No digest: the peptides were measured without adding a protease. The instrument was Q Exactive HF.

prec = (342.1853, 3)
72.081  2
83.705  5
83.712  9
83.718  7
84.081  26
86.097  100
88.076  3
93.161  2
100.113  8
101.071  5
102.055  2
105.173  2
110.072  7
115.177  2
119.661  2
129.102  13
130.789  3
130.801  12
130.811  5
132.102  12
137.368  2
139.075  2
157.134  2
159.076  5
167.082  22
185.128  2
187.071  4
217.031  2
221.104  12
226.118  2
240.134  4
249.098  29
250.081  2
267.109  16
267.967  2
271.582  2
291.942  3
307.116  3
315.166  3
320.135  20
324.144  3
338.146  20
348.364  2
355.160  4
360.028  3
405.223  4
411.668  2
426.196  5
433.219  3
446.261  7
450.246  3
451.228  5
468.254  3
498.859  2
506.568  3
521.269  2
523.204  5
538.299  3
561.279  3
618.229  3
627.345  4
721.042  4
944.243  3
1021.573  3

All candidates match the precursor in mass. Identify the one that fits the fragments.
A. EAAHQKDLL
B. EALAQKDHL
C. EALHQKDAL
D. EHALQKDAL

Candidate D.

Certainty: 0.99
Ion assignments:
ion	m/z
Imm-K-NH3	84.081
Imm-L/I	86.097
Imm-Q	101.071
a1	102.055
Imm-H	110.072
y1	132.102
int(DA-CO)	159.076
y2-H2O	185.128
int(DA)	187.071
b4++	226.118
b2-H2O	249.098
b2	267.109
int(KDA)	315.166
b3-H2O	320.135
b3	338.146
b4-H2O	433.219
y4	446.261
int(HALQ)	450.246
b4	451.228
b5-H2O	561.279